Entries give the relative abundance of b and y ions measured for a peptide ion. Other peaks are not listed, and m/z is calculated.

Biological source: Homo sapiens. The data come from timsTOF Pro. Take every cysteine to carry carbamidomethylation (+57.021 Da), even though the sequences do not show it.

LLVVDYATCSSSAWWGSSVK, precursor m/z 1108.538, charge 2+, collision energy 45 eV
227.175 [829] <b2+>
326.244 [1000] <b3+>
333.213 [778] <y3+>
420.245 [684] <y4+>
425.312 [932] <b4+>
477.267 [684] <y5+>
540.339 [820] <b5+>
663.346 [367] <y6+>
703.403 [556] <b6+>
774.440 [470] <b7+>
849.425 [487] <y7+>
875.487 [521] <b8+>
920.462 [837] <y8+>
1007.495 [479] <y9+>
1035.518 [402] <b9+>
1094.526 [530] <y10+>
1122.550 [727] <b10+>
1181.559 [590] <y11+>
1296.614 [188] <b12+>
1341.589 [590] <y12+>
1442.637 [709] <y13+>
1513.674 [367] <y14+>

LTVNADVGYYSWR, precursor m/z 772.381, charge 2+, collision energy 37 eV
361.198 [224] <y2+>
428.250 [682] <b4+>
448.230 [318] <y3+>
499.287 [510] <b5+>
611.294 [86] <y4+>
614.314 [600] <b6+>
713.383 [343] <b7+>
770.404 [241] <b8+>
774.357 [375] <y5+>
831.378 [1000] <y6+>
930.447 [478] <y7+>
1045.474 [914] <y8+>
1116.511 [331] <y9+>
1230.554 [535] <y10+>
1329.622 [220] <y11+>

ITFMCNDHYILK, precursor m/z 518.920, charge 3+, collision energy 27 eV
373.281 [758] <y3+>
597.276 [1000] <y9++>
670.810 [559] <y10++>
788.430 [355] <y6+>
882.348 [151] <b7+>
1062.504 [360] <y8+>
1193.544 [500] <y9+>

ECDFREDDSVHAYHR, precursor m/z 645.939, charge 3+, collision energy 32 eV
312.178 [448] <y2+>
475.241 [297] <y3+>
546.278 [1000] <y4+>
683.337 [564] <y5+>
695.770 [674] <b11++>
766.355 [610] <y12++>
782.406 [372] <y6+>
823.869 [709] <y13++>
952.346 [238] <b7+>
1067.373 [122] <b8+>
1154.406 [267] <b9+>
1253.474 [483] <b10+>

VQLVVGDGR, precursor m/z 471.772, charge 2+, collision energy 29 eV
228.134 [336] <b2+>
232.140 [422] <y2+>
341.218 [197] <b3+>
347.167 [141] <y3+>
404.189 [564] <y4+>
440.287 [149] <b4+>
503.257 [881] <y5+>
602.326 [292] <y6+>
715.410 [1000] <y7+>
843.468 [176] <y8+>

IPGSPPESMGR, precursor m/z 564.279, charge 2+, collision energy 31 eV
268.166 [308] <b3+>
355.198 [398] <b4+>
363.181 [326] <y3+>
450.213 [214] <y4+>
579.255 [250] <y5+>
676.308 [891] <y6+>
773.361 [1000] <y7+>
860.393 [627] <y8+>
917.415 [496] <y9+>
1014.467 [293] <y10+>

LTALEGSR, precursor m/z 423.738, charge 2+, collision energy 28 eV
262.151 [259] <y2+>
319.172 [213] <y3+>
448.215 [265] <y4+>
561.299 [1000] <y5+>
632.336 [712] <y6+>
733.384 [850] <y7+>

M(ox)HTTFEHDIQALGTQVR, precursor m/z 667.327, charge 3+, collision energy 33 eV
285.102 [402] <b2+>
450.687 [212] <b7++>
503.294 [481] <y4+>
508.201 [778] <b8++>
560.315 [751] <y5+>
564.743 [95] <b9++>
628.772 [646] <b10++>
634.265 [111] <b5+>
664.290 [878] <b11++>
673.399 [979] <y6+>
744.436 [339] <y7+>
763.308 [508] <b6+>
858.439 [1000] <y15++>
872.495 [317] <y8+>
985.579 [175] <y9+>
1100.606 [127] <y10+>